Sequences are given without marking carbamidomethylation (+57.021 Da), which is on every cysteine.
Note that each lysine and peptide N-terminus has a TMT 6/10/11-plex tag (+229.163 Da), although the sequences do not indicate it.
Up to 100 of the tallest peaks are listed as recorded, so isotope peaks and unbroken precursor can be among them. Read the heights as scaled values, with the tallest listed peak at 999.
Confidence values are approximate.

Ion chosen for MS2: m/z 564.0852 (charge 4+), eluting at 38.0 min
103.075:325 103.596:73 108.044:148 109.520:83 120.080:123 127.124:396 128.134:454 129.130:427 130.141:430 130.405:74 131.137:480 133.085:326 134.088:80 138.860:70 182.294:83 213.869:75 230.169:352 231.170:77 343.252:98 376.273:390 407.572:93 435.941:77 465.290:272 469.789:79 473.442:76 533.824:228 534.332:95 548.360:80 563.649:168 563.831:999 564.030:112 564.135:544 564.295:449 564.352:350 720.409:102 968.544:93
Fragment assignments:
376.273 y1 +K
548.360 y3 +TA
720.409 y5 +GD
343.252 b1 +I
465.290 b4++ +KND
533.824 b5++ +H
407.572 b7+++ +PG
230.169 intact tag
127.124 reporter ion
128.134 reporter ion
129.130 reporter ion
130.141 reporter ion
131.137 reporter ion
231.170 intact tag isotope
Potential peptides:
1) IKNDHPGLSIGDTAK - 99%
Calculated mass: 2252.3097 Da
Mass error: +0.9 ppm
Intensity explained: 46%
Protein: High mobility group protein B2 (HMGB2, P26584)
Observed mass: 2252.312 Da
Order not shown by the fragments: K2-D4, P6-G7, L8-I10, G11-D12, T13-A14

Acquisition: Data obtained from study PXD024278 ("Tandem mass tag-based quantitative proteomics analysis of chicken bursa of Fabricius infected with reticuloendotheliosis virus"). The sample under study is from Gallus gallus. The peptides come from proteins digested with trypsin. Instrument used: Q Exactive Plus. Fragmentation used: HCD.